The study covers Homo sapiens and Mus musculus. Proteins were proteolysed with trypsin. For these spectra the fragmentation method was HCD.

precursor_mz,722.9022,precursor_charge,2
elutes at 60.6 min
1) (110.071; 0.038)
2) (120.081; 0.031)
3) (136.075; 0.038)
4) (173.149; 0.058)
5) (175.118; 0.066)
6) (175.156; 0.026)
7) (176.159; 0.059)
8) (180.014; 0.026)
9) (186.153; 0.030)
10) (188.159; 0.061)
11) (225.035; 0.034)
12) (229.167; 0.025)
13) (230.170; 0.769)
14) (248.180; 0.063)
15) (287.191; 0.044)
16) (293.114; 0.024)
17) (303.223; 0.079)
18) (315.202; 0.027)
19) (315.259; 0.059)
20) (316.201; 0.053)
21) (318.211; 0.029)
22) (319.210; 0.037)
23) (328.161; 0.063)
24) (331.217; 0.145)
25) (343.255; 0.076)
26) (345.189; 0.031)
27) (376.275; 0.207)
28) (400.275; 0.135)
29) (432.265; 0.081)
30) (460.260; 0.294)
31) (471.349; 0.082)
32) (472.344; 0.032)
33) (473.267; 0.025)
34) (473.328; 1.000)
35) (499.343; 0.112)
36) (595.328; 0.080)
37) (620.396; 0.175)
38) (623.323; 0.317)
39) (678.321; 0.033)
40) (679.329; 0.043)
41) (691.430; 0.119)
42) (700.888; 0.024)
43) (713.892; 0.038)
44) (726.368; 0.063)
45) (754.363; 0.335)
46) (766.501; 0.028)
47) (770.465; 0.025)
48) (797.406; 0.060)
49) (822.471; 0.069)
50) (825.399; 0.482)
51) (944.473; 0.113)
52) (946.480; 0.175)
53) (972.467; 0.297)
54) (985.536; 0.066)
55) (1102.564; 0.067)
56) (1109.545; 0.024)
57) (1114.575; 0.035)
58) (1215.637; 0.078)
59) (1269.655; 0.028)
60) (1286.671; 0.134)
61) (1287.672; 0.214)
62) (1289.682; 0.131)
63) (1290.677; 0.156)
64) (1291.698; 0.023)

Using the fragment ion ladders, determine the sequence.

The precursor, m/z 722.9022 with charge state 2+, has neutral mass 1443.790 Da.

Reading from the C-terminal end, the y series starts at water plus a proton (19.018):
y1 376.275: +357.257 = K(+229.16)
y2 473.328: +97.053 = P
y3 620.396: +147.068 = F
y4 691.430: +71.034 = A
y5 822.471: +131.041 = M
y6 985.536: +163.065 = Y
y7 1114.575: +129.039 = E
Beyond the last y ion, up to the whole peptide (MH+): 330.22 = T with the terminal +229.16

b ladder from the N-terminus, baseline proton = 1.007:
b1 331.217: +330.210 = T with the terminal +229.16
b2 460.260: +129.043 = E
b3 623.323: +163.063 = Y
b4 754.363: +131.040 = M
b5 825.399: +71.036 = A
b6 972.467: +147.068 = F
Delta mass, final b ion to full peptide (MH+ minus water): 454.32 = tentatively K(+229.16) + P, order unknown

For the matched peptide, [TMT6plex]-TEYMAFPK[TMT6plex], the calculated mass is 1443.784 Da.

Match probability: 99%
Fragment matches:
  120.081 immonium F
  136.075 immonium Y
  230.170 cleaved tag
  293.114 internal EY
  303.223 a1
  331.217 b1
  376.275 y1
  432.265 a2
  460.260 b2
  473.328 y2
  595.328 a3
  620.396 y3
  623.323 b3
  691.430 y4
  713.892 prec-H2O++
  726.368 a4
  754.363 b4
  797.406 a5
  822.471 y5
  825.399 b5
  944.473 a6
  972.467 b6
  985.536 y6
  1114.575 y7